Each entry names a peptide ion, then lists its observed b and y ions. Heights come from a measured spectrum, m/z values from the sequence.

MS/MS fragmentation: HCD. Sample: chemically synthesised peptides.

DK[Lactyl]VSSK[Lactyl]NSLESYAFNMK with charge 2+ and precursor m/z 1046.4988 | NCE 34
316.150 | 100 b2
415.219 | 35 b3
610.302 | 23 y5
860.397 | 21 y7
539.265 | 21 y4
392.196 | 20 y3
1303.599 | 15 y11
989.440 | 13 y8
1677.779 | 13 y14
773.365 | 12 y6
1189.556 | 11 y10
278.153 | 10 y2
1102.524 | 7 y9
147.113 | 7 y1
1590.747 | 6 y13
1503.715 | 5 y12
502.251 | 4 b4
1776.847 | 3 y15

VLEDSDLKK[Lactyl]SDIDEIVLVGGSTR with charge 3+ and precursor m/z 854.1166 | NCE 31
477.242 | 100 y5
576.310 | 81 y6
689.394 | 80 y7
788.462 | 73 y8
213.160 | 51 b2
420.220 | 27 y4
830.402 | 22 b14^2
175.119 | 17 y1
765.880 | 17 b13^2
659.288 | 13 b6
901.547 | 13 y9
1659.796 | 13 b14
1145.616 | 11 y11
651.825 | 11 b11^2
1030.589 | 11 y10
886.944 | 10 b15^2
457.229 | 10 b4
772.372 | 9 b7
342.202 | 6 b3
1174.595 | 5 y21^2
544.261 | 5 b5
1100.583 | 5 b9
1415.726 | 5 b12
276.167 | 5 y2
936.478 | 5 b16^2
363.199 | 5 y3
951.531 | 5 y17^2
1302.642 | 5 b11
708.367 | 4 b12^2
1530.753 | 4 b13
1110.074 | 3 y20^2
1187.615 | 3 b10
900.467 | 3 b8
1258.700 | 3 y12
1231.137 | 2 y22^2
1460.759 | 2 y14
1373.727 | 2 y13
345.201 | 2 y7^2
573.312 | 1 y11^2
550.795 | 1 b9^2
288.659 | 1 y6^2
1042.554 | 1 b18^2
1871.948 | 1 b16
894.989 | 1 y16^2
993.020 | 1 b17^2

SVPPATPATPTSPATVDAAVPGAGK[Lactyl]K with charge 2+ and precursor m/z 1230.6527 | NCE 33
629.362 | 100 y6
1137.602 | 25 y24^2
1638.870 | 14 y17
870.504 | 9 y9
404.250 | 8 y3
728.430 | 7 y7
1353.737 | 6 y14
553.298 | 5 b6
1908.007 | 5 y20
985.531 | 5 y10
347.229 | 3 y2
147.113 | 3 y1
284.160 | 3 b3
799.467 | 3 y8
475.287 | 2 y4
1185.647 | 2 y12
187.108 | 2 b2

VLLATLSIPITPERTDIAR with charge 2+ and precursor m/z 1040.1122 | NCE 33
359.240 | 100 y3
175.119 | 72 y1
1268.696 | 63 y11
634.852 | 43 y11^2
213.160 | 40 b2
1720.984 | 35 b16
326.244 | 20 b3
498.329 | 19 b5
934.036 | 18 y17^2
397.281 | 18 b4
691.394 | 15 y12^2
575.315 | 15 y5

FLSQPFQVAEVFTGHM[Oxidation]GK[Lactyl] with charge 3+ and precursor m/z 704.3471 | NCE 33
261.160 | 100 b2
1164.535 | 83 y10
818.395 | 59 y14^2
1263.604 | 44 y11
1093.498 | 41 y9
348.192 | 17 b3
1391.662 | 14 y12
476.250 | 13 b4
1635.784 | 10 y14
769.869 | 7 y13^2
110.071 | 7 y1^2
848.430 | 7 b7
696.335 | 6 y12^2
582.771 | 6 y10^2
1018.536 | 6 b9
1538.731 | 5 y13
547.253 | 5 y9^2
947.499 | 4 b8
720.372 | 4 b6
718.319 | 4 y6
632.306 | 3 y11^2

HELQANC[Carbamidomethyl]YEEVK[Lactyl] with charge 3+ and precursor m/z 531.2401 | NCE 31
110.071 | 100 y1^2
508.251 | 95 b4
267.109 | 69 b2
576.288 | 66 y4
380.193 | 51 b3
739.351 | 49 y5
579.289 | 48 b5
693.331 | 35 b6
254.629 | 34 b4^2
447.245 | 20 y3
347.169 | 15 b6^2
290.148 | 12 b5^2
370.179 | 11 y5^2
190.600 | 4 b3^2
450.194 | 1 y6^2

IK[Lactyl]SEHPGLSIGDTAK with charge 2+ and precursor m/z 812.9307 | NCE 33
958.520 | 100 y10
804.446 | 86 y8
667.341 | 57 b5
319.198 | 52 y3
314.207 | 50 b2
147.113 | 50 y1
491.246 | 38 y5
218.150 | 32 y2
530.282 | 26 b4
691.362 | 25 y7
401.239 | 17 b3
434.225 | 15 y4

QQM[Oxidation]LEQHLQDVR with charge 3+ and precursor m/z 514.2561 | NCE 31
274.187 | 100 y2
630.357 | 23 y5
517.273 | 19 y4
175.119 | 17 y1
384.212 | 11 y6^2
569.304 | 10 y9^2
642.822 | 9 y10^2
512.762 | 9 y8^2
767.416 | 8 y6
389.214 | 7 y3
448.241 | 5 y7^2
257.124 | 3 b2
1024.517 | 2 y8
895.474 | 2 y7
315.682 | 1 y5^2
404.160 | 1 b3
456.206 | 1 b7^2
646.286 | 1 b5
1137.601 | 1 y9
774.345 | 1 b6
706.851 | 1 y11^2
195.111 | 1 y3^2
259.140 | 1 y4^2